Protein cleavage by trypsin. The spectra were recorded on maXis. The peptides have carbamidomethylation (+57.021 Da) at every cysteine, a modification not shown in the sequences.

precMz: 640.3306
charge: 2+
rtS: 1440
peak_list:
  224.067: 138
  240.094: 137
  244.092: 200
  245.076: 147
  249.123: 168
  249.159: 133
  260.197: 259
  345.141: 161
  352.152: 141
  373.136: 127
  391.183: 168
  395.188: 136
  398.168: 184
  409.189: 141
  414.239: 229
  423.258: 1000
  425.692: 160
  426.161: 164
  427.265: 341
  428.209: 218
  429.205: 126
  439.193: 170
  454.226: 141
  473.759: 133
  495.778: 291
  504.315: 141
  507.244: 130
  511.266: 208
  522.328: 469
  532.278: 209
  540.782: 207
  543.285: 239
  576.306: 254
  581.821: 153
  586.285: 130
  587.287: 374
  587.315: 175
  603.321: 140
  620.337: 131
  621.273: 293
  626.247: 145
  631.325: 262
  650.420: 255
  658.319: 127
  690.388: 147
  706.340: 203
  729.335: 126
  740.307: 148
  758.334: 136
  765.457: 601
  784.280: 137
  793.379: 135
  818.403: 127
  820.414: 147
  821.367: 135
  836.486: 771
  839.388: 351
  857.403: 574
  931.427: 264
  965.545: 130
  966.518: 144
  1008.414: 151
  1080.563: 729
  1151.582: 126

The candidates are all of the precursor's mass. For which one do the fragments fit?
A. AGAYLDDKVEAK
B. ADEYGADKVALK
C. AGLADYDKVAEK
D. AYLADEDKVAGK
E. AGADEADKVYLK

Option: E; peptide: AGADEADKVYLK.

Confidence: 99%
Assignments:
y_3: 423.258
y_7: 836.486
y_9: 1080.563
y_6: 765.457
b_9: 857.403
y_4: 522.328
b_9-H2O: 839.388
precursor-H2O++: 631.325
y_2: 260.197
y_5: 650.420
y_10++: 576.306
y_9-NH3++: 532.278
y_9++: 540.782
int(GAD): 244.092
b_5-H2O: 426.161
b_8-H2O: 740.307
int(DE): 245.076
b_8: 758.334
y_8: 965.545
int(GADE): 373.136
b_9++: 429.205
y_10: 1151.582